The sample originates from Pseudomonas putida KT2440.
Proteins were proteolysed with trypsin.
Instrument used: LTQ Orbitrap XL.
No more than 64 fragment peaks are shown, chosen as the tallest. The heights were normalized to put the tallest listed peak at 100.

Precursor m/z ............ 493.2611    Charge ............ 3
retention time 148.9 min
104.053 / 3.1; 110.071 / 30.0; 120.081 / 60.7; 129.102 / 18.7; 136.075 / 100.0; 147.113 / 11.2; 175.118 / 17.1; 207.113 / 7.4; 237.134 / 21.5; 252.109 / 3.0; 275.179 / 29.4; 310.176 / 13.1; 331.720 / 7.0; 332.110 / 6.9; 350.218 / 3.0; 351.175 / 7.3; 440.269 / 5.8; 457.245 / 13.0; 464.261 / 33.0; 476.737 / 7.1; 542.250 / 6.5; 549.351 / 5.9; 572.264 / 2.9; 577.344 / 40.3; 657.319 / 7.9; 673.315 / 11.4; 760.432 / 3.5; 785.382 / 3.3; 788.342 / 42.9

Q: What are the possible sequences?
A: IVHNLLDTDFYK
Posterior probability: 99%

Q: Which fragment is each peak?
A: y1+ at 147.113; y2+ at 310.176; y3+ at 457.245; y4+ at 572.264; y5+ at 673.315; y6+ at 788.342; b3+ at 350.218; b4+ at 464.261; b5+ at 577.344; y1-H2O+ at 129.102; b11-H2O++ at 657.319; a5+ at 549.351; VH internal at 237.134; HN internal at 252.109; DTD internal at 332.110; VHN internal at 351.175; Imm-H at 110.071; Imm-F at 120.081; Imm-Y at 136.075